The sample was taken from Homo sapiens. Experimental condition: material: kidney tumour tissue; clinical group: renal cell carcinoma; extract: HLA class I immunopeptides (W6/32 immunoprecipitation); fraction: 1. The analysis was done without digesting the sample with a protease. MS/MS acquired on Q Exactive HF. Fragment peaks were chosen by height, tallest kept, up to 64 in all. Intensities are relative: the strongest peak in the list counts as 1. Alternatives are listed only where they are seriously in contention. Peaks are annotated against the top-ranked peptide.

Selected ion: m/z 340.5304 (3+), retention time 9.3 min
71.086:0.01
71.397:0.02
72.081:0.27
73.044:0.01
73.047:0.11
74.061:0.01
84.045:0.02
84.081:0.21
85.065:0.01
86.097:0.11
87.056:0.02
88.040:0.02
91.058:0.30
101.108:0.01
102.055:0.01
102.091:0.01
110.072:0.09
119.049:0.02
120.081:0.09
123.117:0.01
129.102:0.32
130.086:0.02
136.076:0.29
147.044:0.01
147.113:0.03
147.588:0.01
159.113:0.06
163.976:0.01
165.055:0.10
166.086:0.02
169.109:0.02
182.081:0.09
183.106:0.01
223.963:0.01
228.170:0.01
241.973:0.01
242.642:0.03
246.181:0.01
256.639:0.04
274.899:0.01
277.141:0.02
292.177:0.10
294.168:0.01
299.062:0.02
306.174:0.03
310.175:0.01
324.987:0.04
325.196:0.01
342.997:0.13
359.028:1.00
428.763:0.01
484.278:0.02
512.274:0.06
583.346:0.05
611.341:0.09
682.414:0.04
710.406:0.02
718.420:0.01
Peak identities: 182.08: y1, 310.18: y2, 294.17: b2, 147.59: b2 2+, 183.11: b3 2+, 512.27: b4, 256.64: b4 2+, 611.34: b5, 306.17: b5 2+, 710.41: b6, 277.14: b2-NH3, 484.28: a4, 583.35: a5, 682.41: a6, 72.08: imm. V, 84.08: imm. K-NH3, 101.11: imm. K, 110.07: imm. H, 120.08: imm. F, 136.08: imm. Y
Peptide call: HRAFVVKY [0.99]
Mods: none | Chemical formula: C49H74N14O10 | Precursor error: -1.8 ppm | Bond coverage: 6 of 7 | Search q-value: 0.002 | Order not shown by the fragments: H1-R2